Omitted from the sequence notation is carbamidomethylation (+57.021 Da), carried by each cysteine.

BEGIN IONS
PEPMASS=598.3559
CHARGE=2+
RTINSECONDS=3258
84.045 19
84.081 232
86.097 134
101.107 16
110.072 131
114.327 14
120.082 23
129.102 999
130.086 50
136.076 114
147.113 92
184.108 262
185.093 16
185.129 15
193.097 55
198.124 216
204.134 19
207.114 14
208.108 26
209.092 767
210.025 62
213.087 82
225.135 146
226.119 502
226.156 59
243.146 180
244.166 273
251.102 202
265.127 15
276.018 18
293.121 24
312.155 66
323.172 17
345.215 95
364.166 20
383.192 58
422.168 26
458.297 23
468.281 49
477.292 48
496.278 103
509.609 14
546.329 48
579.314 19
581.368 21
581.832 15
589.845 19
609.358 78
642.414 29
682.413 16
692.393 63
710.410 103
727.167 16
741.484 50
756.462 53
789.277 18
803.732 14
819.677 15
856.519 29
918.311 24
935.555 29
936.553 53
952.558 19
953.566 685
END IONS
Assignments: 147.113 (y1), 244.166 (y2), 345.215 (y3), 458.297 (y4), 642.414 (y6), 741.484 (y7), 856.519 (y8), 953.566 (y9), 477.292 (y9++), 243.146 (b2), 952.558 (b9), 129.102 (y1-H2O), 130.086 (y1-NH3), 226.156 (y2-H2O), 935.555 (y9-H2O), 936.553 (y9-NH3), 468.281 (y9-H2O++), 225.135 (b2-H2O), 226.119 (b2-NH3), 323.172 (b3-NH3), 589.845 (parent-NH3++), 312.155 (int. PDV), 383.192 (int. PDVA), 496.278 (int. PDVAL), 609.358 (int. PDVALL), 84.081 (imm. K-NH3), 86.097 (imm. L/I), 101.107 (imm. K)
What it could be:
  NKPDVALLTPK (99%)
Mods: none | Chemical formula: C54H94N14O16 | Monoisotopic mass: 1194.6972 Da | Precursor mass error: +0.0 ppm | Cleavages seen: 8 of 10 | Order taken from the database: N1-K2, A6-L7

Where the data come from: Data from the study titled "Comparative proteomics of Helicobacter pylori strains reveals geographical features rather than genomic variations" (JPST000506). The sample: organism: Helicobacter pylori. The peptides come from proteins digested with trypsin.